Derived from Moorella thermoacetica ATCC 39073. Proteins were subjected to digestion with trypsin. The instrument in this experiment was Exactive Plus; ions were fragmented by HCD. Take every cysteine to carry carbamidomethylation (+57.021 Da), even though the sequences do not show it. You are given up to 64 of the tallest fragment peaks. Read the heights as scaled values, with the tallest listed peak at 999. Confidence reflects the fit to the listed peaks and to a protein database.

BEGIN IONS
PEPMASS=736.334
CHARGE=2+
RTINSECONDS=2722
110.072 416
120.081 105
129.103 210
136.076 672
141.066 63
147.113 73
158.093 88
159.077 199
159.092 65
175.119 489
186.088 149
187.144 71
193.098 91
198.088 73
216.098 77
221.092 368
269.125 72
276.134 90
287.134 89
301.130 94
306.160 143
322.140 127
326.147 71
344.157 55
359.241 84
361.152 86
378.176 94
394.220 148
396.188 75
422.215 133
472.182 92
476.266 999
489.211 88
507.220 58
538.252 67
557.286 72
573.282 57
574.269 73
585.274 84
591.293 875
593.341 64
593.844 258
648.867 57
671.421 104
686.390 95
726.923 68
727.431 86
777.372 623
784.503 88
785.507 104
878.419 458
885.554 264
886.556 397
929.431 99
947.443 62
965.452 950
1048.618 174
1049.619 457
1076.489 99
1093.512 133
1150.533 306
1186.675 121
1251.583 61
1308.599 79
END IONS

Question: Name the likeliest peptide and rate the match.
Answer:
#1 YGTGQSTWDGIMR, 0.99

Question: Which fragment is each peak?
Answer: 476.266 -> y4, 965.452 -> y8, 591.293 -> y5, 136.076 -> Imm-Y, 777.372 -> y6, 175.119 -> y1, 878.419 -> y7, 221.092 -> b2, 1150.533 -> y10, 159.077 -> internal-GT, 186.088 -> internal-GQ, 306.160 -> y2, 1093.512 -> y9, 322.140 -> b3, 1076.489 -> y9-NH3, 193.098 -> a2, 287.134 -> internal-TGQ, 489.211 -> b5-H2O, 158.093 -> y1-NH3, 361.152 -> b4-H2O, 1308.599 -> y12, 216.098 -> internal-QS, 198.088 -> internal-QS-H2O, 574.269 -> y5-NH3, 269.125 -> internal-TGQ-H2O, 538.252 -> y9-H2O^2, 159.092 -> Imm-W, 141.066 -> internal-GT-H2O, 947.443 -> y8-H2O, 1251.583 -> y11, 507.220 -> b5, 573.282 -> y5-H2O, 344.157 -> internal-GTGQ
Likely also present: VGQHYTIQAIAIR (2+, m/z 735.41): 359.241 -> y3, 422.215 -> b4, 585.274 -> b5, 671.421 -> y6, 784.503 -> y7, 885.554 -> y8, 1048.618 -> y9